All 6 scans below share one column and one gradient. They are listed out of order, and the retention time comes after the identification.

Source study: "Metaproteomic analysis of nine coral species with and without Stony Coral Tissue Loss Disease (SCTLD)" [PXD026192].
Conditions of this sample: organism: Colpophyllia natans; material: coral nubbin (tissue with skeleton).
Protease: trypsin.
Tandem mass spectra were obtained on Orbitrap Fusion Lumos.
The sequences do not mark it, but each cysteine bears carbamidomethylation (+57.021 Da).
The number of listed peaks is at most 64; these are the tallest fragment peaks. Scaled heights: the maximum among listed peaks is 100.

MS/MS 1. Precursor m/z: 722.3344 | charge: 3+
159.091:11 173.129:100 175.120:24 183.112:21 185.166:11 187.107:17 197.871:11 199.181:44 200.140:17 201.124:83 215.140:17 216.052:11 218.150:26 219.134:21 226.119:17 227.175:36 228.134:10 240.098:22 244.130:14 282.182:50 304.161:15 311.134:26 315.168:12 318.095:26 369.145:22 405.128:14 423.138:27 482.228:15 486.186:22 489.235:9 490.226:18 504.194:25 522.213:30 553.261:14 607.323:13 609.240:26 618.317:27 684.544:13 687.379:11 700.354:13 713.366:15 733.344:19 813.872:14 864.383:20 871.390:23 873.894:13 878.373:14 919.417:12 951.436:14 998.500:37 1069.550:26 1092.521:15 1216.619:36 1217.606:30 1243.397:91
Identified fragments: 175.120 is y(1), 304.161 is y(2), 490.226 is y(4), 618.317 is y(5), 733.344 is y(6), 864.383 is y(7), 489.235 is y(8)++, 813.872 is y(13)++, 871.390 is y(14)++, 240.098 is b(2), 311.134 is b(3), 919.417 is y(15)-NH3++, 522.213 is b(5)-NH3, 315.168 is internal-KGE
Likeliest peptide: [-17.0265]-QQALDDKYQDLMDKGEER (prob. 0.99)
Elution time: 45.2 minutes

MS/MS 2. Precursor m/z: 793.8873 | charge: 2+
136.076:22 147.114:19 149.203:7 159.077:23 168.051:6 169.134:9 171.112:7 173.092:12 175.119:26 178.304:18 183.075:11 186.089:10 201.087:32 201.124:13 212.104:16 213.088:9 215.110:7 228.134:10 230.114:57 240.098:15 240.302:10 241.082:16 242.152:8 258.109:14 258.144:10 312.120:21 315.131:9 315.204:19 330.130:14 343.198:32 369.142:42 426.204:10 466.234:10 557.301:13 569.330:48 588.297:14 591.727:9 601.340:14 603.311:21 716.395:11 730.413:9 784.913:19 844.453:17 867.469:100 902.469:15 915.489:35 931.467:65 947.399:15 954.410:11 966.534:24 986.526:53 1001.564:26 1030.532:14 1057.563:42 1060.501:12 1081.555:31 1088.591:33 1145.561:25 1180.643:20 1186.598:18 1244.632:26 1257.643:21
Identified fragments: 175.119 is y(1), 603.311 is y(5), 716.395 is y(6), 844.453 is y(7), 915.489 is y(8), 986.526 is y(9), 1057.563 is y(10), 1186.598 is y(11), 1257.643 is y(12), 201.087 is b(2), 330.130 is b(3), 183.075 is b(2)-H2O, 312.120 is b(3)-H2O, 173.092 is a(2)
Likeliest peptide: EAEAEAAAQIAELDR (prob. 0.99)
Elution time: 45.6 minutes

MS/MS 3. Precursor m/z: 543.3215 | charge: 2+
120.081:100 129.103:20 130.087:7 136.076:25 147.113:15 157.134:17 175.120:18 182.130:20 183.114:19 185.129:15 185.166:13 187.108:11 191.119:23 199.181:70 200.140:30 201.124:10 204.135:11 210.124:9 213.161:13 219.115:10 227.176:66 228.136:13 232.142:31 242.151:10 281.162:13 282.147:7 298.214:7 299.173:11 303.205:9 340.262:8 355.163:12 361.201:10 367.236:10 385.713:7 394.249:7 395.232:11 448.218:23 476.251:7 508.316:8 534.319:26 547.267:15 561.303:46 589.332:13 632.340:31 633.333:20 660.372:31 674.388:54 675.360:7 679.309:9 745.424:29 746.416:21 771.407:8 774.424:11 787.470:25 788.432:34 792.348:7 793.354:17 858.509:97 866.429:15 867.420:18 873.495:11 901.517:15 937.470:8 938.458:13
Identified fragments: 175.120 is y(1), 232.142 is y(2), 448.218 is y(4), 561.303 is y(5), 674.388 is y(6), 787.470 is y(7), 858.509 is y(8), 228.136 is b(2), 299.173 is b(3), 210.124 is b(2)-H2O, 281.162 is b(3)-H2O, 282.147 is b(3)-NH3, 394.249 is b(4)-H2O, 395.232 is b(4)-NH3, 508.316 is b(5)-NH3, 200.140 is a(2), 534.319 is p-H2O++, 298.214 is internal-AIL, 340.262 is internal-ILL
Likeliest peptide: QVAILLTDGR (prob. 0.99)
Elution time: 42.7 minutes

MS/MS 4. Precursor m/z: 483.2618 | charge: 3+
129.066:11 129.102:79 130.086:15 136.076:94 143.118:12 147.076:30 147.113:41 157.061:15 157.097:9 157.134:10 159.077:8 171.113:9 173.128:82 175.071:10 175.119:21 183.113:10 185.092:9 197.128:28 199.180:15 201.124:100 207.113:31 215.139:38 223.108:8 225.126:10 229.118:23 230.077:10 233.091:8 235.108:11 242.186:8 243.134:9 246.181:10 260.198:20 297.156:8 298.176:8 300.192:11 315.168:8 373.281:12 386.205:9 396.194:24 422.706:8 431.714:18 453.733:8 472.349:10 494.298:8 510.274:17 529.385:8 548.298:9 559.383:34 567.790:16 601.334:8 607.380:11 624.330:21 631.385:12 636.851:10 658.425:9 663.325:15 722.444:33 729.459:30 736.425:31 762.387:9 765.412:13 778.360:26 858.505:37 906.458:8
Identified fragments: 147.113 is y(1), 548.298 is y(5), 663.325 is y(6), 778.360 is y(7), 906.458 is y(8), 453.733 is y(8)++, 510.274 is y(9)++, 567.790 is y(10)++, 624.330 is y(11)++, 201.124 is b(2), 129.102 is y(1)-H2O, 130.086 is y(1)-NH3, 183.113 is b(2)-H2O, 173.128 is a(2)
Likeliest peptide: SIIDLKDDDKTGK (prob. 0.99)
Elution time: 50.3 minutes

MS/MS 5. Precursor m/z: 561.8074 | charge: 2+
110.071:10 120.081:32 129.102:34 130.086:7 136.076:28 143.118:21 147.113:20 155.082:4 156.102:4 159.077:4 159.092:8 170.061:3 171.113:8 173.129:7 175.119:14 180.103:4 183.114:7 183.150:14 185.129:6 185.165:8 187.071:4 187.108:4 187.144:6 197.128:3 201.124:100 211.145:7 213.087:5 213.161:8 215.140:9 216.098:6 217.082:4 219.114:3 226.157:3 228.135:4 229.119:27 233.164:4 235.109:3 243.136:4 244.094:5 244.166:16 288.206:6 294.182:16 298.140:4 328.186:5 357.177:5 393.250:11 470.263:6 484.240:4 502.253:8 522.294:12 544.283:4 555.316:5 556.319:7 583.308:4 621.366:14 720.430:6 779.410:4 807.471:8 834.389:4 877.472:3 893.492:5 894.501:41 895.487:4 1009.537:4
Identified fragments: 147.113 is y(1), 294.182 is y(2), 393.250 is y(3), 522.294 is y(4), 621.366 is y(5), 720.430 is y(6), 807.471 is y(7), 894.501 is y(8), 229.119 is b(2), 502.253 is b(5), 129.102 is y(1)-H2O, 130.086 is y(1)-NH3, 877.472 is y(8)-NH3, 298.140 is b(3)-H2O, 484.240 is b(5)-H2O, 583.308 is b(6)-H2O, 201.124 is a(2), 187.108 is internal-SV, 328.186 is internal-VVE, 120.081 is F immonium
Likeliest peptide: DISSVVEVFK (prob. 0.99)
Elution time: 56.9 minutes

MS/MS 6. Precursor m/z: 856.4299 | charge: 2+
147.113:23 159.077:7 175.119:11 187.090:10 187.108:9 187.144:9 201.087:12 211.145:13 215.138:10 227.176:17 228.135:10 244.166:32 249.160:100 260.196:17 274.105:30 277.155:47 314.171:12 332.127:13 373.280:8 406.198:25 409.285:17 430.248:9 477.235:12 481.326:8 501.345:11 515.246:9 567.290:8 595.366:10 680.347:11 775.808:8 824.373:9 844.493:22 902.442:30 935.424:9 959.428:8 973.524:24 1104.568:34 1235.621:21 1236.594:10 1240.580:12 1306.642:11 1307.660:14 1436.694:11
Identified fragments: 147.113 is y(1), 260.196 is y(2), 373.280 is y(3), 501.345 is y(4), 844.493 is y(7), 973.524 is y(8), 1104.568 is y(9), 1235.621 is y(10), 1306.642 is y(11), 277.155 is b(2), 406.198 is b(3), 477.235 is b(4), 249.160 is a(2), 201.087 is internal-EA, 227.176 is internal-LI, 314.171 is internal-LEA, 332.127 is internal-EAM
Likeliest peptide: YLEAMMESQQQLIK (prob. 0.99)
Elution time: 51.1 minutes